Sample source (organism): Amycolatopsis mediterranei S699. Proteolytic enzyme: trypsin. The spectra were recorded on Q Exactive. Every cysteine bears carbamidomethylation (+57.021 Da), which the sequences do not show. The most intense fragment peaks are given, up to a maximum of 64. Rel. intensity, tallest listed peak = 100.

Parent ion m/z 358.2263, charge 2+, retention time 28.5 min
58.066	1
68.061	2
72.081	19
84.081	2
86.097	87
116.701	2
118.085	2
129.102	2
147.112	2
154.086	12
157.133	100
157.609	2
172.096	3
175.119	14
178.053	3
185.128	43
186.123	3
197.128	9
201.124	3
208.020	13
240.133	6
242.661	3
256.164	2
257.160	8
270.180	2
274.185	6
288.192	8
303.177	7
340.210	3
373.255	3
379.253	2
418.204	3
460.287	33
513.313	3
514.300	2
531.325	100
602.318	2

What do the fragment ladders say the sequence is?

The precursor ion (m/z 358.2263, charge 2+) has a neutral mass of 714.438 Da.

Starting from water plus a proton (19.018), the y series reads from the C-terminus:
y1 175.119: +156.101 = R
y2 274.185: +99.066 = V
y3 373.255: +99.070 = V
y4 460.287: +87.032 = S
y5 531.325: +71.038 = A
MH+ exceeds the last y ion by 184.12, corresponding to a gap consistent with A + L/I

Beginning at a proton (1.007), read the b ions from the N-terminus:
b2 185.128: +184.121 = a gap consistent with A + L/I
b3 256.164: +71.036 = A

The steps fix <184.121>ASVVR, where a mass stands for residues that they leave open.

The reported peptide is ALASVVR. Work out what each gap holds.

The gap of 184.121 is AL, calculated 184.121.
The peptide's calculated mass is 714.439 Da.

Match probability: 99%
Peak identities: y1 (175.12), y2 (274.19), y3 (373.26), y4 (460.29), y5 (531.33), b2 (185.13), b3 (256.16), y2-NH3 (257.16), y5-H2O (513.31), y5-NH3 (514.30), a2 (157.13), imm. V (72.08), imm. L/I (86.10)